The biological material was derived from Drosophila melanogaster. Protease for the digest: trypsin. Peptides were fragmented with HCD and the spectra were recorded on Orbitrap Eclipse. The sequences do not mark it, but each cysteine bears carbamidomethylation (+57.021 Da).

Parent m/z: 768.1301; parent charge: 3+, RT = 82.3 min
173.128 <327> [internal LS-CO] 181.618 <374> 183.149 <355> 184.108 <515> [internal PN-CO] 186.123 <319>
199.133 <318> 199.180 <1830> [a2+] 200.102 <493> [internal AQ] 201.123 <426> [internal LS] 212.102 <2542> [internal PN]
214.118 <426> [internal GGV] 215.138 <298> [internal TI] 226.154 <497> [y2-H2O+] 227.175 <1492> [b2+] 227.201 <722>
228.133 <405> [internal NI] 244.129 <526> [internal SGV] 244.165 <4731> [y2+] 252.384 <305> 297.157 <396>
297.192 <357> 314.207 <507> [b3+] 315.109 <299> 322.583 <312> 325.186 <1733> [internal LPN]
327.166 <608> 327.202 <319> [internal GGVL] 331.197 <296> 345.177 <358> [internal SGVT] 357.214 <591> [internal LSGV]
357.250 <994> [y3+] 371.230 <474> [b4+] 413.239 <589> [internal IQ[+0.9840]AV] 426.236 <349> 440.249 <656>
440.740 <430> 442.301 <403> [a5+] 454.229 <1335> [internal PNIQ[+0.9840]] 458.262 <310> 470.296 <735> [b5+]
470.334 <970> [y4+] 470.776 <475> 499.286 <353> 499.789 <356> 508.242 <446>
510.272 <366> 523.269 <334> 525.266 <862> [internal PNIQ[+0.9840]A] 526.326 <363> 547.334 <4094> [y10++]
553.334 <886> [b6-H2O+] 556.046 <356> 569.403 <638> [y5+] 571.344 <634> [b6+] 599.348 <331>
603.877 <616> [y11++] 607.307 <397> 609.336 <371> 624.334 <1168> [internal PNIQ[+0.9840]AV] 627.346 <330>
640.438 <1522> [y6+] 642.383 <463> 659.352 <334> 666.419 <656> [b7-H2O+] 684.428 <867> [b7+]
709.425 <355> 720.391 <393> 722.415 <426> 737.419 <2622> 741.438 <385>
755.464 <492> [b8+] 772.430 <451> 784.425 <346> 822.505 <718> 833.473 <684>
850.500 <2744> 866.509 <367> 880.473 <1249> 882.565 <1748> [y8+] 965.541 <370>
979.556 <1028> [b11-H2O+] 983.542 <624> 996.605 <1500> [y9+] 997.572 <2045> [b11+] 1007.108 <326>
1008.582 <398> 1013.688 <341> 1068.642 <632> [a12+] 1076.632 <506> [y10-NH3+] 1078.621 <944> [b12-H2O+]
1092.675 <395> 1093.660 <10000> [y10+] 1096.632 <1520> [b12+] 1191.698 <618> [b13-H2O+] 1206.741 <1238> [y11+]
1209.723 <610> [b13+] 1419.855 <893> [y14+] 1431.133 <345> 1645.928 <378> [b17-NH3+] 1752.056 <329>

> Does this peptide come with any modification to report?
Yes. To be listed: deamidation on Q17.

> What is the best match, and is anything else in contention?
1. LLSGVTIAQGGVLPNIQ[+0.9840]AVLLPK, 98%

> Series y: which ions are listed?
y2, y3, y4, y5, y6, y8, y9, y10, y11 and y14.

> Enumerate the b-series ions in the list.
b2, b3, b4, b5, b6, b7, b8, b11, b12 and b13.